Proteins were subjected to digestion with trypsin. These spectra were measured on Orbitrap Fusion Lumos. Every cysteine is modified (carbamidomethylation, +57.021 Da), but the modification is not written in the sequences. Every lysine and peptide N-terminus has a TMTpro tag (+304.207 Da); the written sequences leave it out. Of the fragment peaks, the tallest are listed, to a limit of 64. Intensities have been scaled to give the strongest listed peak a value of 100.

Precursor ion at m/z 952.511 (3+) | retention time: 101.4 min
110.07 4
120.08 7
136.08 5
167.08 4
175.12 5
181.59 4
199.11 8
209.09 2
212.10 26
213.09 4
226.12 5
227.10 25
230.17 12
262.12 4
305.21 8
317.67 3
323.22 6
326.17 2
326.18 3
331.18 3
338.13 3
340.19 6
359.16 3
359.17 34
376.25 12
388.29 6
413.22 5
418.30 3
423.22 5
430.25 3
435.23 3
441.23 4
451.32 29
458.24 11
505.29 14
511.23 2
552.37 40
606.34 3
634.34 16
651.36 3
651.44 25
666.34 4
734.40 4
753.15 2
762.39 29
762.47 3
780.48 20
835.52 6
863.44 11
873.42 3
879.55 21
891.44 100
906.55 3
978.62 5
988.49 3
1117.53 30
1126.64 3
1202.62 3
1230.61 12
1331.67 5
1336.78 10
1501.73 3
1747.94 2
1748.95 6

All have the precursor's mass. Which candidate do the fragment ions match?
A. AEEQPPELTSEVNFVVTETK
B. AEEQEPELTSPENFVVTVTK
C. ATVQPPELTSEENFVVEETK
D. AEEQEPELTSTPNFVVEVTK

(D)

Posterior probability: 99%
Peak labels:
* 891.44 = b5
* 552.37 = y2
* 359.17 = int. PNF
* 1117.53 = b7
* 451.32 = y1
* 762.39 = b4
* 212.10 = int. PN
* 227.10 = int. EP
* 651.44 = y3
* 879.55 = y5
* 780.48 = y4
* 634.34 = b3
* 505.29 = b2
* 1230.61 = b8
* 376.25 = b1
* 863.44 = a5
* 458.24 = int. PNFV
* 1336.78 = y9
* 199.11 = int. TP
* 305.21 = whole tag
* 120.08 = immonium F
* 340.19 = int. PEL
* 1331.67 = b9
* 978.62 = y6
* 441.23 = int. PELT
* 734.40 = a4
* 262.12 = int. NF
* 606.34 = a3
* 873.42 = b5-H2O
* 1501.73 = b11-H2O
* 762.47 = y4-H2O
* 1202.62 = a8
* 988.49 = b6
* 209.09 = int. EP-H2O